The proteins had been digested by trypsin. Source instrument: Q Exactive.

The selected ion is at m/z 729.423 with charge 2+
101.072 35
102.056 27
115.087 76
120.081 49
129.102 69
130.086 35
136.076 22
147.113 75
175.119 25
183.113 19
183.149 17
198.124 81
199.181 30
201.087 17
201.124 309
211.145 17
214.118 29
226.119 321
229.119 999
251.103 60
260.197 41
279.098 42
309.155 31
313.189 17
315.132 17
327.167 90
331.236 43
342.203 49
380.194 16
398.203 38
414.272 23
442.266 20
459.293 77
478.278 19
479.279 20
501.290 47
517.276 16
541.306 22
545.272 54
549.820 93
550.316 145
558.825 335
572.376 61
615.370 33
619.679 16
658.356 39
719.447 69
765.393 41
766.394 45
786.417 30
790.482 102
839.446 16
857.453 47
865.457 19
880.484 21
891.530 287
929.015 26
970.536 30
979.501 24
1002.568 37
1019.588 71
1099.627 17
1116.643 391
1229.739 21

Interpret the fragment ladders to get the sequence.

Neutral mass 1456.831 Da (precursor m/z 729.423, 2+).

Series: y; read from: C-terminus; start: water plus a proton (19.018):
y1 147.113: +128.095 = K
y2 260.197: +113.084 = L/I
y3 331.236: +71.039 = A
y4 459.293: +128.057 = Q
y5 572.376: +113.083 = L/I
y6 719.447: +147.071 = F
y7 790.482: +71.035 = A
y8 891.530: +101.048 = T
y9 1019.588: +128.058 = Q
y10 1116.643: +97.055 = P
Subtracting the last y ion from MH+: 341.20 = an open gap

b series read N-terminus first; origin at a proton (1.007):
b2 229.119: +228.112 = a mass that would fit D + L/I, or E + V, or M + P
b3 342.203: +113.084 = L/I

So far the sequence reads (228.112 Da)LPQTAFLQALK, with masses in place of the unread parts. L stands for leucine or isoleucine, which have the same mass.

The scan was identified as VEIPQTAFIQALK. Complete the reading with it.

VE weighs 228.111, for the gap of 228.112.
Its calculated mass is 1456.829 Da, and the precursor gives 1456.831.

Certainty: 99%
Ions assigned: immonium Q at 101.072 | immonium E at 102.056 | immonium F at 120.081 | y1-H2O at 129.102 | y1-NH3 at 130.086 | y1 at 147.113 | internal IP-CO at 183.149 | internal PQ-CO at 198.124 | a2 at 201.124 | internal IP at 211.145 | internal PQ at 226.119 | b2 at 229.119 | y2 at 260.197 | internal PQT-H2O at 309.155 | internal IQA at 313.189 | internal PQT at 327.167 | y3 at 331.236 | b3 at 342.203 | internal PQTA at 398.203 | y4-NH3 at 442.266 | y4 at 459.293 | y9-H2O(2+) at 501.290 | internal PQTAF at 545.272 | y10-H2O(2+) at 549.820 | y10-NH3(2+) at 550.316 | y10(2+) at 558.825 | y5 at 572.376 | y11(2+) at 615.370 | internal PQTAFI at 658.356 | y6 at 719.447 | y7 at 790.482 | y8 at 891.530 | y9-NH3 at 1002.568 | y9 at 1019.588 | y10 at 1116.643